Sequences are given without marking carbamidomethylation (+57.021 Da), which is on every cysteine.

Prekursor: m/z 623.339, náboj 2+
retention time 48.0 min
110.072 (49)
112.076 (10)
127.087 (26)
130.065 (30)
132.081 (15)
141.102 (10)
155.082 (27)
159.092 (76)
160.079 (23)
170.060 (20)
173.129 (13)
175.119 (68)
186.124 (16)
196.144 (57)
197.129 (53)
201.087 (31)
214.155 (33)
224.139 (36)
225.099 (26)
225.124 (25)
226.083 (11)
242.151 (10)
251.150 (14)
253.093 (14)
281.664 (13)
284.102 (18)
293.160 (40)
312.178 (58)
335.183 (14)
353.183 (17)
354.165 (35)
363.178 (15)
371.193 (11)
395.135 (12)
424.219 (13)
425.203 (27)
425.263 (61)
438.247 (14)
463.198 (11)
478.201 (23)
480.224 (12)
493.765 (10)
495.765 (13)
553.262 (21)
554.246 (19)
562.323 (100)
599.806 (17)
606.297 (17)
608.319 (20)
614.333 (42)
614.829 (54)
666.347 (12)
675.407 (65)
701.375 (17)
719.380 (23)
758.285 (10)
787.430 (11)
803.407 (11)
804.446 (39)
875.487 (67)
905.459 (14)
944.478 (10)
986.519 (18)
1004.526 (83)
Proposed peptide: QLEAEIHLHR
Match confidence: very strong
Elemental formula: C54H88N18O16
Monoisotopic mass: 1244.6626 Da
Cleavages seen: 8 of 9
Residues the ladder does not order: Q1-L2
Annotation: 175.119 = y1, 312.178 = y2, 425.263 = y3, 562.323 = y4, 675.407 = y5, 804.446 = y6, 875.487 = y7, 438.247 = y7++, 1004.526 = y8, 242.151 = b2, 371.193 = b3, 787.430 = y6-NH3, 986.519 = y8-H2O, 493.765 = y8-H2O++, 224.139 = b2-H2O, 225.124 = b2-NH3, 353.183 = b3-H2O, 354.165 = b3-NH3, 424.219 = b4-H2O, 425.203 = b4-NH3, 553.262 = b5-H2O, 554.246 = b5-NH3, 666.347 = b6-H2O, 803.407 = b7-H2O, 214.155 = a2, 614.333 = p-H2O++, 614.829 = p-NH3++, 201.087 = internal EA, 251.150 = internal IH, 110.072 = immonium H

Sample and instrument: Sample species: Homo sapiens. Fragmentation = HCD.